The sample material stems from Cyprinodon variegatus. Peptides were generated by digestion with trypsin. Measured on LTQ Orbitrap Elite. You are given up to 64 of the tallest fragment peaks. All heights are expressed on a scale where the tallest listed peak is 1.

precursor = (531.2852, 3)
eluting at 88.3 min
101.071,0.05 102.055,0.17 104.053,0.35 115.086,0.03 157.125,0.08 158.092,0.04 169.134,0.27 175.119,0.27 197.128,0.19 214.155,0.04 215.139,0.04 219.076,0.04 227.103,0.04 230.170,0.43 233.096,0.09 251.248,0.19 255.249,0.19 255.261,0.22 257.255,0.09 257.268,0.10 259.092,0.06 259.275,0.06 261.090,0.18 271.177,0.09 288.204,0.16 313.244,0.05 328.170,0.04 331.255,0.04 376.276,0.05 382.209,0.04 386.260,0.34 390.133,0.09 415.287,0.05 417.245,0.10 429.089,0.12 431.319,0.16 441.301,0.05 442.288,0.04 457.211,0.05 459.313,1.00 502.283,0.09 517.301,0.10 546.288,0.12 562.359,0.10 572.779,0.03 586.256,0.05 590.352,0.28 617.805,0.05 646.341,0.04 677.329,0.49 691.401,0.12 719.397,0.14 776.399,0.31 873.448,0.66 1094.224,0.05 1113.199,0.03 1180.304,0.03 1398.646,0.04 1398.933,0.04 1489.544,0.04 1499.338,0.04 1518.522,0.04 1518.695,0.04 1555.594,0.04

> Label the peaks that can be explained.
y1 = 175.119, y2 = 288.204, y3 = 417.245, y4 = 546.288, y5 = 677.329, y6 = 776.399, y7 = 873.448, b2 = 459.313, b3 = 590.352, b4 = 719.397, y1-17 = 158.092, y2-17 = 271.177, b2-18 = 441.301, b2-17 = 442.288, a2 = 431.319, a3 = 562.359, a4 = 691.401, int. PV-28 = 169.134, int. PV = 197.128, int. EP = 227.103, int. ME-28 = 233.096, int. EE = 259.092, int. ME = 261.090, int. PVM = 328.170, int. MEE = 390.133, int. MEPV = 457.211, int. PVMEE = 586.256, E immonium = 102.055, M immonium = 104.053, whole tag = 230.170

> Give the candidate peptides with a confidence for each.
* TK[+229.1629]MEPVMEELR: almost certain, 99%

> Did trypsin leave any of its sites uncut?
1 in total, after K2.

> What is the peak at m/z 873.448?
m/z 873.448 = y7; the last 7 residues (PVMEELR), charge 1+.

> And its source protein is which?
Apolipoprotein A-Ib (A0A3Q2D4Y7), residues 159 to 169.